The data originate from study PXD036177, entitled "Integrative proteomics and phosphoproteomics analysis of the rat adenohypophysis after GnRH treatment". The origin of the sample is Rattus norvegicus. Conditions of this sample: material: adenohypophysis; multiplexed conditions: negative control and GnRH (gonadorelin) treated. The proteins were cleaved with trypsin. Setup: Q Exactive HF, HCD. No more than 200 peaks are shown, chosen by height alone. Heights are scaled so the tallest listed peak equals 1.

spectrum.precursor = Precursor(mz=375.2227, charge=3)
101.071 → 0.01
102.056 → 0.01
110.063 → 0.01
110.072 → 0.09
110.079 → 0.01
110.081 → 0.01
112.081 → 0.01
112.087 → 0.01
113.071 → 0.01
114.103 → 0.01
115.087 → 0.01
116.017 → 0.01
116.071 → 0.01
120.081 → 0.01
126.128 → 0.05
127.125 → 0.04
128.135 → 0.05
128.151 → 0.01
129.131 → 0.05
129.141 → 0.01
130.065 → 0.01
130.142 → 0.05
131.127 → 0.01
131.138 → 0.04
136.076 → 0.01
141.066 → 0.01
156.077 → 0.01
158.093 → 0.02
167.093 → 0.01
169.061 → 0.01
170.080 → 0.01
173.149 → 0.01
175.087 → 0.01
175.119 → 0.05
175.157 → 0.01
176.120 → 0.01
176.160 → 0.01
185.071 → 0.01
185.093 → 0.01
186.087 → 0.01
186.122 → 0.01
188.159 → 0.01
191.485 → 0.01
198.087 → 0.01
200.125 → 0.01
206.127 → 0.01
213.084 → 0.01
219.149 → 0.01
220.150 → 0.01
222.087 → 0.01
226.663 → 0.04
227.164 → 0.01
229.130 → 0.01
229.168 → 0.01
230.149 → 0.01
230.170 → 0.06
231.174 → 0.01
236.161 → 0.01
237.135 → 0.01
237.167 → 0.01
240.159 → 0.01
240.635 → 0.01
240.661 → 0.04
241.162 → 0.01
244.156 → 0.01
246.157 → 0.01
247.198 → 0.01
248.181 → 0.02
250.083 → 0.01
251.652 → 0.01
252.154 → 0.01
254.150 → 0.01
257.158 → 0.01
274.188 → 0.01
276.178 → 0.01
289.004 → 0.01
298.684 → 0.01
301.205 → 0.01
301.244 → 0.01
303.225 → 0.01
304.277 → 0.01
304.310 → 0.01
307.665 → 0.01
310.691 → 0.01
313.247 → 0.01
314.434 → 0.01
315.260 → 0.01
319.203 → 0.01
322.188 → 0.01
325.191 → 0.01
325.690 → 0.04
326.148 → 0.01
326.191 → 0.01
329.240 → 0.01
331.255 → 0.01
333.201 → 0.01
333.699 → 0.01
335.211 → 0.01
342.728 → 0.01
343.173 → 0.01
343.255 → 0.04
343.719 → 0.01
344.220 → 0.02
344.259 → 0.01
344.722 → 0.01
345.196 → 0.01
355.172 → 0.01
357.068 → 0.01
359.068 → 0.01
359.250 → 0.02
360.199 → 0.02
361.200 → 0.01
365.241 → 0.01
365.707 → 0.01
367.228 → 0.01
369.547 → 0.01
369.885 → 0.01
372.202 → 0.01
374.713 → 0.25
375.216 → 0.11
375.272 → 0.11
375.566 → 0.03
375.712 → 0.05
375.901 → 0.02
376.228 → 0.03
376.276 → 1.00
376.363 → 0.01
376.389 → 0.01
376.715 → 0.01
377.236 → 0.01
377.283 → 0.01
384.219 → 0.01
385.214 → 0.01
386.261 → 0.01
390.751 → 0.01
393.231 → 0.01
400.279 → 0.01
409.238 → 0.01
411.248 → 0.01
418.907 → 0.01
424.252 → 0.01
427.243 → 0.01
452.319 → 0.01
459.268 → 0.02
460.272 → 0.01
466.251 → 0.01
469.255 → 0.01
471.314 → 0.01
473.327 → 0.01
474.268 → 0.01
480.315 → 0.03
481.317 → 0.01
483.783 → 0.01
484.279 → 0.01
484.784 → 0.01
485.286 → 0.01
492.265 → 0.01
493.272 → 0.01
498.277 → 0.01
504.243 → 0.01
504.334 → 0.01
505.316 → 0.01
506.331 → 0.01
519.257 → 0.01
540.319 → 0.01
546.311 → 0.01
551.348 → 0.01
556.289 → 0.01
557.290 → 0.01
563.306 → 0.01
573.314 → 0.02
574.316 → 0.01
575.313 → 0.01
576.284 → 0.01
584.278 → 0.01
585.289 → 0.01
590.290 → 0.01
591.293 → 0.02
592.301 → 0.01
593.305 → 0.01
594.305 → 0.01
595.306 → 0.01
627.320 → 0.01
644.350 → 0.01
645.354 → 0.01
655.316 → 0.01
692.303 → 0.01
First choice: [TMT6plex]-LHANVNAR
Chance of being right: 0.99
Runners-up: none close
PTMs: a TMT 6/10/11-plex tag on the N-terminus
Intensity explained: 26%
Bonds covered: 7 of 7
Protein: Nuclear factor NF-kappa-B p100 subunit (Nfkb2, A0A8I6G6F3)
Measured neutral mass: 1122.646 Da
Matched peaks: 110.072 immonium H, 112.087 immonium R-NH3, 126.128 reporter, 127.125 reporter, 128.135 reporter, 129.131 reporter, 129.141 reporter, 130.142 reporter, 131.138 reporter, 158.093 y_1-NH3, 175.119 y_1, 176.120 y_1 iso1, 186.087 int. AN, 229.130 y_2-NH3, 230.170 tag ion, 231.174 tag ion iso1, 240.661 b_2(2+), 241.162 b_2(2+) iso1, 246.157 y_2, 276.178 b_3(2+), 315.260 a_1, 333.201 b_4(2+), 343.173 y_3-NH3, 343.255 b_1, 344.259 b_1 iso1, 360.199 y_3, 361.200 y_3 iso1, 369.547 p-NH3(3+), 369.885 p-NH3(3+) iso1, 452.319 a_2, 459.268 y_4, 460.272 y_4 iso1, 480.315 b_2, 481.317 b_2 iso1, 551.348 b_3, 556.289 y_5-NH3, 557.290 y_5-NH3 iso1, 573.314 y_5, 574.316 y_5 iso1, 627.320 y_6-NH3, 644.350 y_6, 645.354 y_6 iso1